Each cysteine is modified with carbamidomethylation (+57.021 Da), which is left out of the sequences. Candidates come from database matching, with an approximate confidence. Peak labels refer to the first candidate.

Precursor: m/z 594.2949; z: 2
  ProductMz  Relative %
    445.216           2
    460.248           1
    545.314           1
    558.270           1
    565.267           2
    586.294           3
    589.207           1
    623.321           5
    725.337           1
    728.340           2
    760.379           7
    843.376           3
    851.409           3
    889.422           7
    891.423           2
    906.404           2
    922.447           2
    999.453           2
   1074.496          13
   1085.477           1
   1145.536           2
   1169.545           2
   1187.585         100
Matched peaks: 445.216 is y7++ | 460.248 is y4+ | 565.267 is b5+ | 623.321 is y5+ | 728.340 is b6+ | 760.379 is y6+ | 843.376 is b7+ | 889.422 is y7+ | 999.453 is y8-H2O+ | 1074.496 is y9+ | 1187.585 is precursor+
Likeliest peptide: IGQEHYDVAR [secure, 99%]
Modifications: none | Molecular formula: C51H78N16O17 | Precursor error: +1.8 ppm | Backbone bonds with an ion: 6 of 9 | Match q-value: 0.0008 | Precursor neutral mass: 1186.575 Da | Cleavage: one end was not made by the enzyme | Stretches of unproven order: G2-Q3, V8-R10

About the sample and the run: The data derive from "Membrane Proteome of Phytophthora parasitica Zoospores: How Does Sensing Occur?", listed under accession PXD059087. Sample species: Phytophthora nicotianae. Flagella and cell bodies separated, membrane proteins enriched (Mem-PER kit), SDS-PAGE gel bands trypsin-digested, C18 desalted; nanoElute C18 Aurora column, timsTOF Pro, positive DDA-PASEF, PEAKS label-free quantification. Digested with trypsin. What were the spectra measured on? timsTOF Pro.